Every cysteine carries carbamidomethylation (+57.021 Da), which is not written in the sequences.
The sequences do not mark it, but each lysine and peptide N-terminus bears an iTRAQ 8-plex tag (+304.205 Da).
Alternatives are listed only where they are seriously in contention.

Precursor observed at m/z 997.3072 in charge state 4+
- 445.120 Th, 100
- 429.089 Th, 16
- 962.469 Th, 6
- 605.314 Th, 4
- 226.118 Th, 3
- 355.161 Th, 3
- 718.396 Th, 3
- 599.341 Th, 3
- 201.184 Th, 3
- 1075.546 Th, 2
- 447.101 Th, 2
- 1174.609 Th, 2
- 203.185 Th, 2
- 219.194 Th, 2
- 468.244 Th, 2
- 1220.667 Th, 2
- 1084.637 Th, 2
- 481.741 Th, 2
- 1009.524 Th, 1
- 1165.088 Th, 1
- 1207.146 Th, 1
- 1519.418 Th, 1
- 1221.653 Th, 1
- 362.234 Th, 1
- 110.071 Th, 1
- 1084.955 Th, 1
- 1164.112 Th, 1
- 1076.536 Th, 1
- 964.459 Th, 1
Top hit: GNEIEDLVLLDEESRPVNLPPALKHPQELL, 90%
Mods: only the fixed ones | Monoisotopic mass: 3985.1986 Da | Precursor mass error: +0.3 ppm | Share of listed intensity explained: 16% | Backbone bonds with an ion: 9 of 29 | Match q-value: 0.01 | Measured neutral mass: 3985.200 Da
Assignments: 110.07 [immonium H]; 362.23 [b1]; 599.34 [y5]; 605.31 [b3]; 718.40 [b4]; 962.47 [b6]; 1075.55 [b7]; 1076.54 [b7+i]; 1164.11 [b18²⁺]; 1174.61 [b8]; 1220.67 [b19²⁺]

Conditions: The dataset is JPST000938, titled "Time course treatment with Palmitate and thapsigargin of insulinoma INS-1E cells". The analysed material came from Rattus rattus. Cleaved with trypsin. The mass spectrometer used was LTQ Orbitrap Velos, with HCD as the fragmentation method.